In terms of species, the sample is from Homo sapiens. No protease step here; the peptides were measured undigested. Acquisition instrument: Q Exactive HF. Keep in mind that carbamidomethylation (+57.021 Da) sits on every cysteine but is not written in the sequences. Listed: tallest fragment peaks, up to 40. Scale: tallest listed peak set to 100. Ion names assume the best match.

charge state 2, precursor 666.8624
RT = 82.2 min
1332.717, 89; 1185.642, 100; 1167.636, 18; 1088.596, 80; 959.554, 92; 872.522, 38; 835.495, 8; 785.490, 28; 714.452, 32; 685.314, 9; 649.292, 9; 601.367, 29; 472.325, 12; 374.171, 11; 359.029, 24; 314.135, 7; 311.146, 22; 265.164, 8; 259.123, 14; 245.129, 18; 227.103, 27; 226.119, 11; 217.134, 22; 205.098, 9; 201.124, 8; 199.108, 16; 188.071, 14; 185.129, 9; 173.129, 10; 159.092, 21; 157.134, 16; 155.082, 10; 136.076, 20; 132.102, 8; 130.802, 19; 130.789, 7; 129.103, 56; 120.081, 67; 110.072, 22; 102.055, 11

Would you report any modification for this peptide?
Negative.

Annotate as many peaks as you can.
* 1185.642 = y11
* 959.554 = y9
* 1332.717 = p
* 1088.596 = y10
* 120.081 = imm. F
* 872.522 = y8
* 714.452 = y6
* 601.367 = y5
* 785.490 = y7
* 227.103 = internal PE
* 217.134 = a2
* 1167.636 = y11-H2O
* 245.129 = b2
* 199.108 = internal PE-CO
* 157.134 = internal AI-CO
* 472.325 = y4
* 374.171 = b3
* 102.055 = imm. E
* 185.129 = internal AI
* 132.102 = y1
* 314.135 = internal PES

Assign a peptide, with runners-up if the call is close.
FPESSAIEALRL (prob. 99%)

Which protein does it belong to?
Protein SON (SON, P18583), residues 328 to 339.

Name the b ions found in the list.
b2 and b3.

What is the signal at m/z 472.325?
At m/z 472.325: y4, corresponding to the last 4 residues (ALRL), charge 1+.

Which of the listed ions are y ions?
y1, y4, y5, y6, y7, y8, y9, y10 and y11.